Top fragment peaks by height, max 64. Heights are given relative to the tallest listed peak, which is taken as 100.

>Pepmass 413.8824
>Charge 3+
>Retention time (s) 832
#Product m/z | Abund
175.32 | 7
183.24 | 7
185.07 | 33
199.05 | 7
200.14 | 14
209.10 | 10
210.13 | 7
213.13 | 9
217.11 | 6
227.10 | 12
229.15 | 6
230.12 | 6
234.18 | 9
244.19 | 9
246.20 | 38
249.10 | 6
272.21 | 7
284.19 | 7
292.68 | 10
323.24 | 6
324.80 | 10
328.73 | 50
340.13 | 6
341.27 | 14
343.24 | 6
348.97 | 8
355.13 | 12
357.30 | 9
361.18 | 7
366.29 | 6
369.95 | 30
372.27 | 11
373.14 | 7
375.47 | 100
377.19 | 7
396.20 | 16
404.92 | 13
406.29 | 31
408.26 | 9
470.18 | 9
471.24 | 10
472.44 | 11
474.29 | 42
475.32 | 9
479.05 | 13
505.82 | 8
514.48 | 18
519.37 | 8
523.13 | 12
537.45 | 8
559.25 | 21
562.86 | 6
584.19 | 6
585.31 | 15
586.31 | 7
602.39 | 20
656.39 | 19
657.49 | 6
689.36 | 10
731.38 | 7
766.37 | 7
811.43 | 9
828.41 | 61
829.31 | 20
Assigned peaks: [(246.20, "y2 +AR"), (474.29, "y4 +VE"), (602.39, "y5 +Q"), (731.38, "y6 +E"), (366.29, "y6^2"), (828.41, "y7 +P"), (479.05, "y8^2 +K"), (514.48, "y9^2 +A"), (562.86, "y10^2 +P"), (213.13, "b2 +DP"), (284.19, "b3 +A"), (766.37, "b7"), (229.15, "y2-17"), (585.31, "y5-17"), (811.43, "y7-17"), (185.07, "a2"), (357.30, "y6-18^2 or y3-18"), (408.26, "precursor-18^3"), (475.32, "y4 iso1"), (586.31, "y5-17 iso1"), (829.31, "y7 iso1")]
Leading candidate: DPAKPEQVEAR
Match probability: 99%
Modified residues: none; Calculated mass: 1238.6255 Da; Precursor mass error: -0.1 ppm; Intensity explained: 38%; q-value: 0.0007; Source protein: Perilipin-3 (Plin3, Q9DBG5); Residues: 319-329; Protein's organism: Mus musculus; Observed mass: 1238.625 Da; Order not shown by the fragments: V8-E9, A10-R11

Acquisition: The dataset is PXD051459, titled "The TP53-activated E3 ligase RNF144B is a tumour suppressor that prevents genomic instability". Sample species: Mus musculus. Proteolysis: trypsin. The instrument in this experiment was Orbitrap Eclipse; ions were fragmented by HCD. MS2 resolution: low (0.5 m/z tolerance).